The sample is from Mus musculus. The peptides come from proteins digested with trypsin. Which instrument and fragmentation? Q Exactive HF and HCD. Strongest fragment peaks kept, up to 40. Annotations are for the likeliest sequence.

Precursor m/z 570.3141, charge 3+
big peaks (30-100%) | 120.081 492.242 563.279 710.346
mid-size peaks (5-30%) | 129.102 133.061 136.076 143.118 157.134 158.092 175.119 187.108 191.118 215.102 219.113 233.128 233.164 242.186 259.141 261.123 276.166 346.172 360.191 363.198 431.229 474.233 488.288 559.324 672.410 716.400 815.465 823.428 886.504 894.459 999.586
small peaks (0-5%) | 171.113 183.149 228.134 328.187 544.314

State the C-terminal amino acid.
Arginine, R.

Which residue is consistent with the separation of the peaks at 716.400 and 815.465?
The spacing comes out at 99.065. That corresponds to valine (V), residue mass 99.068.

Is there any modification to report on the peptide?
No, none.

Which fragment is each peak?
immonium F at 120.081 | y6 at 710.346 | y5 at 563.279 | y4 at 492.242 | a2 at 187.108 | y3 at 363.198 | b8 at 886.504 | internal-PYVA at 431.229 | y1 at 175.119 | y7 at 823.428 | b7 at 815.465 | b2 at 215.102 | internal-FA-CO at 191.118 | b6 at 716.400 | internal-PYV at 360.191 | internal-FA at 219.113 | immonium Y at 136.076 | y8 at 894.459 | b9 at 999.586 | internal-PY at 261.123 | y1-NH3 at 158.092 | internal-KPYV at 488.288 | internal-LK at 242.186 | internal-VA-CO at 143.118 | y4-H2O at 474.233 | y2-NH3 at 259.141 | y2 at 276.166 | y3-NH3 at 346.172 | internal-PY-CO at 233.128 | internal-VA at 171.113 | b3 at 328.187 | internal-PYVAI at 544.314

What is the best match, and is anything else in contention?
DVLKPYVAIFAESTR - 0.99

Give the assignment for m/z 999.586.
Peak m/z 999.586 -> b9: the first 9 residues (DVLKPYVAI), charge 1+.